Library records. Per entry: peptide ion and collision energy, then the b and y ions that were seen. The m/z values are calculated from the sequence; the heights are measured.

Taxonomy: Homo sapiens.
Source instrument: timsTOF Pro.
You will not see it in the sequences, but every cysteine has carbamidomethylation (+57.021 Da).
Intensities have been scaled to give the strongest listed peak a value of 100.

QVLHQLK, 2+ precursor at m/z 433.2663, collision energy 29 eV
388.255 Th / 75 (y3)
478.277 Th / 82 (b4)
525.314 Th / 40 (y4)
606.336 Th / 37 (b5)
638.398 Th / 100 (y5)
719.420 Th / 34 (b6)
737.467 Th / 61 (y6)

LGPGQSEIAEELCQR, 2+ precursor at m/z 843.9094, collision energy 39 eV
453.246 Th / 64 (b5)
463.208 Th / 57 (y3)
540.278 Th / 59 (b6)
576.292 Th / 64 (y4)
669.320 Th / 82 (b7)
705.335 Th / 46 (y5)
782.404 Th / 55 (b8)
834.377 Th / 88 (y6)
853.441 Th / 47 (b9)
905.415 Th / 67 (y7)
982.484 Th / 82 (b10)
1018.499 Th / 36 (y8)
1111.527 Th / 60 (b11)
1147.541 Th / 78 (y9)
1224.611 Th / 37 (b12)
1234.573 Th / 100 (y10)

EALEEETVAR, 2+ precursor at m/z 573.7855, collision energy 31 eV
446.272 Th / 68 (y4)
575.315 Th / 48 (y5)
704.357 Th / 42 (y6)
833.400 Th / 100 (y7)
901.415 Th / 81 (b8)
1017.521 Th / 50 (y9)

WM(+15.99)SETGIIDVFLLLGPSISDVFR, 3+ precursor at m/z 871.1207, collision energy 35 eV
460.745 Th / 75 (y8^2+)
489.256 Th / 49 (y9^2+)
623.315 Th / 60 (y5)
821.350 Th / 10 (b7)
823.431 Th / 44 (y7)
920.484 Th / 53 (y8)
977.505 Th / 100 (y9)
1049.461 Th / 56 (b9)
1090.589 Th / 36 (y10)
1203.673 Th / 63 (y11)

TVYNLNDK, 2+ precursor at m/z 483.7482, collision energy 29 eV
489.267 Th / 22 (y4)
603.310 Th / 100 (y5)
705.357 Th / 65 (b6)
766.373 Th / 35 (y6)
865.441 Th / 35 (y7)

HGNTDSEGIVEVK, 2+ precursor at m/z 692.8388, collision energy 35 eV
246.181 Th / 22 (y2)
309.131 Th / 56 (b3)
375.224 Th / 24 (y3)
410.178 Th / 18 (b4)
474.292 Th / 32 (y4)
525.205 Th / 100 (b5)
644.398 Th / 47 (y6)
741.280 Th / 42 (b7)
773.440 Th / 22 (y7)
798.301 Th / 87 (b8)
860.472 Th / 34 (y8)
911.385 Th / 74 (b9)
975.499 Th / 23 (y9)
1010.454 Th / 19 (b10)
1076.547 Th / 31 (y10)
1139.496 Th / 39 (b11)
1190.590 Th / 64 (y11)
1238.565 Th / 39 (b12)
1247.611 Th / 68 (y12)

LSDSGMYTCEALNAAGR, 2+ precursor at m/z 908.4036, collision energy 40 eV
232.140 Th / 100 (y2)
316.150 Th / 74 (b3)
488.258 Th / 48 (y5)
591.244 Th / 48 (b6)
601.342 Th / 35 (y6)
672.379 Th / 46 (y7)
754.308 Th / 73 (b7)
855.355 Th / 36 (b8)
961.452 Th / 39 (y9)
1015.386 Th / 13 (b9)
1062.500 Th / 63 (y10)
1225.563 Th / 81 (y11)
1328.550 Th / 45 (b12)

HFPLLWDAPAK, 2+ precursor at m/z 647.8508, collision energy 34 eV
285.135 Th / 100 (b2)
386.240 Th / 76 (y4)
608.355 Th / 45 (b5)
687.346 Th / 31 (y6)
800.430 Th / 46 (y7)
909.462 Th / 65 (b7)
913.514 Th / 64 (y8)
980.499 Th / 80 (b8)
1010.567 Th / 58 (y9)
1148.589 Th / 55 (b10)
1157.635 Th / 50 (y10)

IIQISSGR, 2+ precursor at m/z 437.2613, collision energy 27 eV
319.172 Th / 72 (y3)
355.234 Th / 58 (b3)
406.204 Th / 41 (y4)
519.289 Th / 70 (y5)
642.382 Th / 40 (b6)
647.347 Th / 100 (y6)
699.404 Th / 37 (b7)
760.431 Th / 39 (y7)

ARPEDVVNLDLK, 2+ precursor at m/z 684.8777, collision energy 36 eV
260.197 Th / 93 (y2)
375.224 Th / 72 (y3)
454.241 Th / 81 (b4)
488.308 Th / 62 (y4)
569.268 Th / 83 (b5)
602.351 Th / 97 (y5)
668.336 Th / 76 (b6)
701.419 Th / 53 (y6)
767.405 Th / 80 (b7)
800.488 Th / 48 (y7)
881.448 Th / 38 (b8)
994.532 Th / 100 (b9)
1109.559 Th / 83 (b10)
1141.610 Th / 44 (y10)
1222.643 Th / 93 (b11)